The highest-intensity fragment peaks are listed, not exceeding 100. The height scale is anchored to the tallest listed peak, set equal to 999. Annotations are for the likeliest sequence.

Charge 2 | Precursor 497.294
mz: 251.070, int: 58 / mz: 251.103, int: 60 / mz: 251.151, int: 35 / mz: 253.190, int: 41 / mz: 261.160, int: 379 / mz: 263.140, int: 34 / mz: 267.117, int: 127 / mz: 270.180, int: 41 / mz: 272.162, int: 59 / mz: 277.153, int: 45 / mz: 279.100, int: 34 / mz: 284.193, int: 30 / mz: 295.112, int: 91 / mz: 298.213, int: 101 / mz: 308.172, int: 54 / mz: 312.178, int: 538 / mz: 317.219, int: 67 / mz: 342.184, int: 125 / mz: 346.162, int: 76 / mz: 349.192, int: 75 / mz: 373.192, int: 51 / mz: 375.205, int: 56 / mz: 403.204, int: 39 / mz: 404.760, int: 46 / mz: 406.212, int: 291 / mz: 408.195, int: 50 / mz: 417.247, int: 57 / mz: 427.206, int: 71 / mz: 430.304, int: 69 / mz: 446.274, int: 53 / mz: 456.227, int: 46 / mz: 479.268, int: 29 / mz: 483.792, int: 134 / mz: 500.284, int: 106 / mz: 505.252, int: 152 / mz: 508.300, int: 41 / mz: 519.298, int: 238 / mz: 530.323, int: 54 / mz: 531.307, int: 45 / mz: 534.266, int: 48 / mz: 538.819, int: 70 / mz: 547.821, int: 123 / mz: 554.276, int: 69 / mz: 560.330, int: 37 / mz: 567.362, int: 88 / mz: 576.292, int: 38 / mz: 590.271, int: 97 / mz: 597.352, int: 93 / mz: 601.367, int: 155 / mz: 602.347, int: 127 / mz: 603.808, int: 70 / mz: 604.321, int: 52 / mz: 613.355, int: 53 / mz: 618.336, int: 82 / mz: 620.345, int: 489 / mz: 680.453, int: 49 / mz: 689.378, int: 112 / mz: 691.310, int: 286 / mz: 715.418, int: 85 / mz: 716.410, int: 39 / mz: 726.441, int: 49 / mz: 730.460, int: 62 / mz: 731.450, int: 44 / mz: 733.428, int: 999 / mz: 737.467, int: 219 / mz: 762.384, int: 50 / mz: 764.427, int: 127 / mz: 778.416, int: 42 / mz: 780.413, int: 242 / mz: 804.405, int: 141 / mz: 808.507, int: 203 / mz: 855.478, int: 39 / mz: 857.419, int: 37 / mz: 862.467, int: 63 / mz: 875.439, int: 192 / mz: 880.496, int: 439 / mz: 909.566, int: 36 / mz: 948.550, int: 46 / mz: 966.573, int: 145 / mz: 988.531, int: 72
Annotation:
mz,ion
733.428,y7
620.345,y6
880.496,y8
261.160,b2
406.212,y4
519.298,y5
715.418,y7-18
349.192,y3
272.162,TIG internal
373.192,IGMA internal
403.204,TIGM internal
Match: IFLTIGMAK (prob. 99%)
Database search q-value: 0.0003 | Residues the ladder does not order: M7-K9

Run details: Sample origin: Myxococcus xanthus. Digestion was done with trypsin. Fragmentation by HCD; spectra measured on Orbitrap Exploris 480.